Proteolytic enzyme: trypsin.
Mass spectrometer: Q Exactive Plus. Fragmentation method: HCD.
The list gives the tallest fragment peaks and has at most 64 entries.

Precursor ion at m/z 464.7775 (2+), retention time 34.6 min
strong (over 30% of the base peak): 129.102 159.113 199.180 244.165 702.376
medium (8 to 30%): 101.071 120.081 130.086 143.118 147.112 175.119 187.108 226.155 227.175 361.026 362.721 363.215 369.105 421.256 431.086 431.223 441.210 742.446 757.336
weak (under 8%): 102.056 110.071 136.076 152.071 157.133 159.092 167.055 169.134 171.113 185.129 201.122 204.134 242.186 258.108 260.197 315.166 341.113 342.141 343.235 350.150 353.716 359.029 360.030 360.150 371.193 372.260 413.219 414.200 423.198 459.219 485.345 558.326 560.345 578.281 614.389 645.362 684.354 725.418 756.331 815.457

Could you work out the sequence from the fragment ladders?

The neutral mass is 927.540 Da for the 2+ precursor at m/z 464.7775.

y series read C-terminus first; origin at water plus a proton (19.018):
y1 147.112: +128.094 = K
y2 244.165: +97.053 = P
y3 343.235: +99.070 = V
y? 558.326: +215.091 = a gap, perhaps N + T, or Q + S
y? 645.362: +87.036 = S
y? 702.376: +57.014 = G
y? 815.457: +113.081 = L/I
Last y -> MH+ (whole peptide): 113.09 = L/I

Combined: LLGS(215.091 Da)VPK. These steps give only the mass of each gap. Each L may be isoleucine.

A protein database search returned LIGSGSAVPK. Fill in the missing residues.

The gap of 215.091 is GSA, calculated 215.091.
Calculated mass 927.539 Da; observed 927.540 Da.

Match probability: 99%
Fragment matches:
* 129.10 = y1-18
* 130.09 = y1-17
* 147.11 = y1
* 199.18 = a2
* 226.16 = y2-18
* 227.18 = b2
* 244.17 = y2
* 315.17 = internal-IGSG
* 343.24 = y3
* 558.33 = y6
* 645.36 = y7
* 702.38 = y8
* 815.46 = y9